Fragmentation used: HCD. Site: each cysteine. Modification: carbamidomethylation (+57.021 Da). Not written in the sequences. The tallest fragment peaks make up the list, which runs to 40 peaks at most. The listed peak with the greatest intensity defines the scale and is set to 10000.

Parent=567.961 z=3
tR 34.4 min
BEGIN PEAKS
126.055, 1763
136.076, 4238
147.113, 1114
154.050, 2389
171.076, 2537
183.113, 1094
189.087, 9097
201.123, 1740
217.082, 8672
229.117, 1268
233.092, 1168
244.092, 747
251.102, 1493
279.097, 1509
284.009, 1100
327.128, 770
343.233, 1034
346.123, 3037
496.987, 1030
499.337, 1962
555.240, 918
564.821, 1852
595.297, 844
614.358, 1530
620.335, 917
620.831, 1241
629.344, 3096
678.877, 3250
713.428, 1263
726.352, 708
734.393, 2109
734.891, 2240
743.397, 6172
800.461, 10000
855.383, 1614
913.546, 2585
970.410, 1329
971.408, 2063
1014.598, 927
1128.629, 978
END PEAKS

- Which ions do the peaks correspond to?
  147.113: y(1) | 183.113: IS-H2O internal | 189.087: a(2) | 201.123: IS internal | 217.082: b(2) | 229.117: EV internal | 244.092: EN internal | 343.233: y(3) | 346.123: b(3) | 499.337: y(4) | 564.821: y(10)(2+) | 614.358: y(5) | 620.335: y(11)-H2O(2+) | 620.831: y(11)-NH3(2+) | 629.344: y(11)(2+) | 678.877: y(12)(2+) | 713.428: y(6) | 734.393: y(13)-H2O(2+) | 734.891: y(13)-NH3(2+) | 743.397: y(13)(2+) | 800.461: y(7) | 913.546: y(8) | 1014.598: y(9) | 1128.629: y(10)

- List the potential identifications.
  SEEVENTISVDRPVK (very strong)

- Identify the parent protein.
  Calpain-3 (CAPN3, P20807), residues 581 to 595.

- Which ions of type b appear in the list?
  b2 and b3.

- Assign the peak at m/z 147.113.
  m/z 147.113 is y(1): the last residue (K), charge 1+.

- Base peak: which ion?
  m/z 800.461 is y(7): the last 7 residues (SVDRPVK), charge 1+.